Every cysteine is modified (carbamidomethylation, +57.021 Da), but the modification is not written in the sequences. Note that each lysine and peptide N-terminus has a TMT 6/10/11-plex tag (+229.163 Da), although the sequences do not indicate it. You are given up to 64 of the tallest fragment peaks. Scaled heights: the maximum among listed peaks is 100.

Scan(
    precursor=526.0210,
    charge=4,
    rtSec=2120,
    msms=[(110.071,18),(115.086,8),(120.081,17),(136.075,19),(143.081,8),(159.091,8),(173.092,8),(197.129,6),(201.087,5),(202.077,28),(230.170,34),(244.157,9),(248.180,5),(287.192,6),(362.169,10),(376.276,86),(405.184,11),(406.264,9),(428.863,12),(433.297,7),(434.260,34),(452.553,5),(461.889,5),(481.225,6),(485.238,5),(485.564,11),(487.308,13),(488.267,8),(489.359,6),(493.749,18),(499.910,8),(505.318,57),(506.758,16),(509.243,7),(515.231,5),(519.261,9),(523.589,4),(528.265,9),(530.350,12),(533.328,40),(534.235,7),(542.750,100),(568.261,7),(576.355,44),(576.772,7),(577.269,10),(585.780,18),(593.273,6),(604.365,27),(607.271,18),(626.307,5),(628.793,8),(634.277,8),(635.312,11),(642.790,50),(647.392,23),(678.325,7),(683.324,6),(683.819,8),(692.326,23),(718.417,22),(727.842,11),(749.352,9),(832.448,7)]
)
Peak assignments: {"y(1)": 376.276, "y(2)": 505.318, "y(3)": 576.355, "y(4)": 647.392, "y(9)²⁺": 585.780, "y(10)²⁺": 635.312, "y(12)²⁺": 749.352, "b(1)": 287.192, "b(2)": 434.260, "b(3)": 533.328, "b(4)": 604.365, "b(6)": 832.448, "y(2)-H2O": 487.308, "y(2)-H2O²⁺": 244.157, "y(9)-H2O²⁺": 576.772, "y(9)-NH3²⁺": 577.269, "y(10)-H2O²⁺": 626.307, "y(11)-H2O²⁺": 683.324, "y(11)-NH3²⁺": 683.819, "a(2)": 406.264, "int AA-CO": 115.086, "int AA": 143.081, "int EA-CO": 173.092, "int EA": 201.087, "immonium F": 120.081, "tag ion": 230.170}
Peptide matches:
1) GFVANNVDEAVAAAEK, carrying a calcium ion in place of two protons (+37.947 Da) at an undetermined site (highly likely)
Neutral mass: 2100.055 Da

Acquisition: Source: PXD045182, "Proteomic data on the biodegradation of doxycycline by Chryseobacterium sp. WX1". Sample: Chryseobacterium sp. P567. Cells lysed in 8 M urea/1% SDS with sonication, BCA quantified, reduced, alkylated, digested; peptides TMT-labelled, pooled, fractionated by high-pH C18 UPLC; fractions analysed on Orbitrap Exploris 480. Digestion protease: trypsin. Spectra were acquired by HCD fragmentation; the instrument was Orbitrap Exploris 480.